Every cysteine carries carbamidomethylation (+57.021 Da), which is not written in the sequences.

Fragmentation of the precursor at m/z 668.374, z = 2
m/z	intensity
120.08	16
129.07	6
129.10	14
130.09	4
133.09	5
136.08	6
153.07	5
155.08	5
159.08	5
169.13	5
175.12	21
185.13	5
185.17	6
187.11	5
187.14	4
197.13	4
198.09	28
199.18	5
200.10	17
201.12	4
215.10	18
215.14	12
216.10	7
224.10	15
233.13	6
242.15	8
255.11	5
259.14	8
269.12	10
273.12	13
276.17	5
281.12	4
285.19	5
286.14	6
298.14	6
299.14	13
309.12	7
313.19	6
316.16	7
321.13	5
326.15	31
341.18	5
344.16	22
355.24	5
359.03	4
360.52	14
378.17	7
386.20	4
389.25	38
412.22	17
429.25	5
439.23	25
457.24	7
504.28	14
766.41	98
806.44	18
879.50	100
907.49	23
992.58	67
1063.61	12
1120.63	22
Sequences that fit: {"GSAGALLVYDITR": 0.99}
Mods: none; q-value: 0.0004; Neutral mass: 1334.733 Da; Order taken from the database: G1-A3, V8-Y9
What each peak is: 879.50: y7; 766.41: y6; 992.58: y8; 389.25: y3; 326.15: b5-H2O; 198.09: b3-H2O; 439.23: b6-H2O; 1120.63: y10; 344.16: b5; 175.12: y1; 200.10: internal-AGA; 504.28: y4; 273.12: b4; 215.14: internal-IT; 1063.61: y9; 259.14: y2-NH3; 242.15: internal-GAL; 216.10: b3; 457.24: b6; 378.17: internal-VYD; 129.07: internal-AG; 136.08: imm Y; 313.19: internal-AGAL; 185.13: internal-AL; 355.24: internal-GALL; 255.11: b4-H2O; 429.25: a6; 159.08: internal-SA; 276.17: y2; 197.13: internal-IT-H2O; 187.14: internal-IT-CO

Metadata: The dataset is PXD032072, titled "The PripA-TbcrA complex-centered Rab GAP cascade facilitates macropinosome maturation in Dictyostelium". Species of origin: Dictyostelium discoideum. Cleavage enzyme: trypsin. Spectra were recorded on Q Exactive using HCD fragmentation.